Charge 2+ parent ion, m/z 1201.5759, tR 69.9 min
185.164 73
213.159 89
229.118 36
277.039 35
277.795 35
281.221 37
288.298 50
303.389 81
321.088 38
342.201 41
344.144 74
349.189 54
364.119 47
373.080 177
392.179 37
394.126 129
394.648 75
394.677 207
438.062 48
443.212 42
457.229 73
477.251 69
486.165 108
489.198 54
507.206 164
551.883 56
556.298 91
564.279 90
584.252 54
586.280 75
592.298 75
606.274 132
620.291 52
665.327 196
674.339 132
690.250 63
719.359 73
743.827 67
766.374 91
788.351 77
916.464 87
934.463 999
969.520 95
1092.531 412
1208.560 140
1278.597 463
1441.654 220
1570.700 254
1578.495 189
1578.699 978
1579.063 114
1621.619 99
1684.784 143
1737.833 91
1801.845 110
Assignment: VLYDDLIEYADGTPATTSQMAK
Assignment confidence: almost certain, 99%
Lower-ranked matches: none close
Modified residues: none; Chemical formula: C105H164N24O38S; Calculated monoisotopic mass: 2401.1359 Da; Error: +0.6 ppm; Intensity explained: 51%; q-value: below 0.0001; Protein match: Cytochrome C1, putative (G4LZ24); Protein positions: 213-234; Organism: Schistosoma mansoni; Observed mass: 2401.137 Da; Residues whose order the peaks leave open: V1-L2, Y3-D5, A10-D11, G12-T13, P14-A15, M20-K22
Peak annotations: 185.164 a2 | 213.159 b2 | 229.118 internal DL | 342.201 internal DLI | 344.144 internal DDL | 349.189 y3 | 392.179 internal LYD | 394.126 internal YDD | 457.229 internal DDLI | 477.251 y4 | 507.206 internal LYDD | 564.279 y5 | 586.280 internal PATTSQ | 606.274 b5 | 665.327 y6 | 719.359 b6 | 766.374 y7 | 934.463 y9 | 1092.531 y11 | 1278.597 y13 | 1441.654 y14 | 1570.700 y15

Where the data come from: The sample originates from Schistosoma mansoni. Sample conditions: material: esophageal fragment of adult worm; time: adult, 45 days after mouse infection. Digested with trypsin. MS used: Q Exactive HF.